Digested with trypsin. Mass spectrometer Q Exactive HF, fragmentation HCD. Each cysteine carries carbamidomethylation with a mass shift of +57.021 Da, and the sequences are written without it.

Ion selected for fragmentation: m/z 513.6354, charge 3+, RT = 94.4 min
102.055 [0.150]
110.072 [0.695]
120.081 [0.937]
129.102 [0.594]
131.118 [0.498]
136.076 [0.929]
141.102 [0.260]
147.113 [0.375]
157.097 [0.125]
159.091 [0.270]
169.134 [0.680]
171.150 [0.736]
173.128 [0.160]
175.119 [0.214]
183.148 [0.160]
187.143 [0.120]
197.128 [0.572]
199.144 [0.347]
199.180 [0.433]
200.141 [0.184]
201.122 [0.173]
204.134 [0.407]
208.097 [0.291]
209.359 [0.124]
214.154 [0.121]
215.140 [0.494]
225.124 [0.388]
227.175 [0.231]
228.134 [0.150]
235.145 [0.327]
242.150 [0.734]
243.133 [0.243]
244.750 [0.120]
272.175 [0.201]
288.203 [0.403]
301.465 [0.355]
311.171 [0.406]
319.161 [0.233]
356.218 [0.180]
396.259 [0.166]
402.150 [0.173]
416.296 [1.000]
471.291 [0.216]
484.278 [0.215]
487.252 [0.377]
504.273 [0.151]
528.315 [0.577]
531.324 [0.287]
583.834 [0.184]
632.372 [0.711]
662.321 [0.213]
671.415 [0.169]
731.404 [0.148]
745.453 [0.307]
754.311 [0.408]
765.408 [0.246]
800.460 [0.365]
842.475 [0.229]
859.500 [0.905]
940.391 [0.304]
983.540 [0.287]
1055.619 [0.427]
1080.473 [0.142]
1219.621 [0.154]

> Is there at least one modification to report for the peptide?
None to report.

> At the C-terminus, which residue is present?
Lysine [K].

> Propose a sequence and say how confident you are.
1. LQLEPVNITDLRK, 99%

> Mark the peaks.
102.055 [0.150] immonium E
110.072 [0.695] none
120.081 [0.937] none
129.102 [0.594] y1-H2O+
131.118 [0.498] none
136.076 [0.929] none
141.102 [0.260] none
147.113 [0.375] y1+
157.097 [0.125] none
159.091 [0.270] none
169.134 [0.680] none
171.150 [0.736] none
173.128 [0.160] none
175.119 [0.214] none
183.148 [0.160] none
187.143 [0.120] none
197.128 [0.572] none
199.144 [0.347] none
199.180 [0.433] none
200.141 [0.184] y3-NH3++
201.122 [0.173] none
204.134 [0.407] none
208.097 [0.291] none
209.359 [0.124] none
214.154 [0.121] a2+
215.140 [0.494] none
225.124 [0.388] b2-NH3+
227.175 [0.231] none
228.134 [0.150] none
235.145 [0.327] none
242.150 [0.734] b2+
243.133 [0.243] none
244.750 [0.120] none
272.175 [0.201] none
288.203 [0.403] none
301.465 [0.355] none
311.171 [0.406] int(PVN)
319.161 [0.233] none
356.218 [0.180] none
396.259 [0.166] none
402.150 [0.173] none
416.296 [1.000] y3+
471.291 [0.216] none
484.278 [0.215] b4+
487.252 [0.377] none
504.273 [0.151] none
528.315 [0.577] y9++
531.324 [0.287] y4+
583.834 [0.184] y10-H2O++
632.372 [0.711] y5+
662.321 [0.213] none
671.415 [0.169] none
731.404 [0.148] none
745.453 [0.307] y6+
754.311 [0.408] none
765.408 [0.246] none
800.460 [0.365] none
842.475 [0.229] y7-NH3+
859.500 [0.905] y7+
940.391 [0.304] none
983.540 [0.287] none
1055.619 [0.427] y9+
1080.473 [0.142] none
1219.621 [0.154] none

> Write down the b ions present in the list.
b2 and b4.

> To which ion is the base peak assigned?
The signal at m/z 416.296 is annotated y3+: the last 3 residues (LRK), charge 1+.